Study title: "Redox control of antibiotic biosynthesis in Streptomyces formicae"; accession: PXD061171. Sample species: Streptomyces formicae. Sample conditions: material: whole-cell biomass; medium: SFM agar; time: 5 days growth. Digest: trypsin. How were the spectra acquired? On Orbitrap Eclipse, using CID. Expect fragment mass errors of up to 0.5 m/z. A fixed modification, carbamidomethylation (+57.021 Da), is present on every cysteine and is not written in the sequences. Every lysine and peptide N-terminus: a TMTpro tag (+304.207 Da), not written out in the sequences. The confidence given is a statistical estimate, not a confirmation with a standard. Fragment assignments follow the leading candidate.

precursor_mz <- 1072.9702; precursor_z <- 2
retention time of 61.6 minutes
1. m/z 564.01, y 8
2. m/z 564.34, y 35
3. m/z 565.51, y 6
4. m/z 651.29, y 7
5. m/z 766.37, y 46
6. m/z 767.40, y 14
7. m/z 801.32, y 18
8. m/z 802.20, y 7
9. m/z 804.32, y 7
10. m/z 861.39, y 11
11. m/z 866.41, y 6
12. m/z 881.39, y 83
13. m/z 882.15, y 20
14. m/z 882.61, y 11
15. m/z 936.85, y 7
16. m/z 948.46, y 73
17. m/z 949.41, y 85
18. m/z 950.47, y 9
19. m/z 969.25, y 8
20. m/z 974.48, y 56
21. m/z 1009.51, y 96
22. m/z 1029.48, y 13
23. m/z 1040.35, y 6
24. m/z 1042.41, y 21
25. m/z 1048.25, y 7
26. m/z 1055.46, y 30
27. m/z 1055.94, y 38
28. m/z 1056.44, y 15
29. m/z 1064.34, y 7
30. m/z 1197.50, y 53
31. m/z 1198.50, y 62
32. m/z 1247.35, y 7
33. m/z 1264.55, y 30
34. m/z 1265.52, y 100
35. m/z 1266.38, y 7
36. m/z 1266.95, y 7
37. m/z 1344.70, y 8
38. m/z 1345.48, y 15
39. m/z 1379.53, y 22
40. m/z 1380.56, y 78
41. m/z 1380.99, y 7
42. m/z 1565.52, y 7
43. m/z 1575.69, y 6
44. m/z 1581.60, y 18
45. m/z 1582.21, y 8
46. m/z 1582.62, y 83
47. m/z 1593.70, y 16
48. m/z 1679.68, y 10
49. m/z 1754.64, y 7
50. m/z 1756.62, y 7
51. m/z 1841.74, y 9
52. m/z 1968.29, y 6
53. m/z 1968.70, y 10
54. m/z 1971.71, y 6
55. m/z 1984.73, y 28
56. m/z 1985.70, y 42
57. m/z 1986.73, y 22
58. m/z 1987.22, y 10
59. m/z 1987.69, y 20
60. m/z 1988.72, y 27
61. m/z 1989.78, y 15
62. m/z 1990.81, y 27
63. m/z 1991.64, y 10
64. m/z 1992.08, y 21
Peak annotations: 801.32 y6, 948.46 y7, 1264.55 y10, 1379.53 y11, 1581.60 y13, 564.34 b3, 651.29 b4, 766.37 b5, 881.39 b6, 1197.50 b9, 1344.70 b10, 1679.68 y14-NH3, 1575.69 b12-NH3, 1841.74 a14, 565.51 b3 13C, 767.40 b5 13C, 802.20 y6 13C
Possible identities: {"SGDSDDSNDFTFYNTR": "90%"}
Monoisotopic mass: 2143.9255 Da
Precursor error: +0.2 ppm
Intensity explained: 29%
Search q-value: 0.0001
Protein's organism: Streptomyces formicae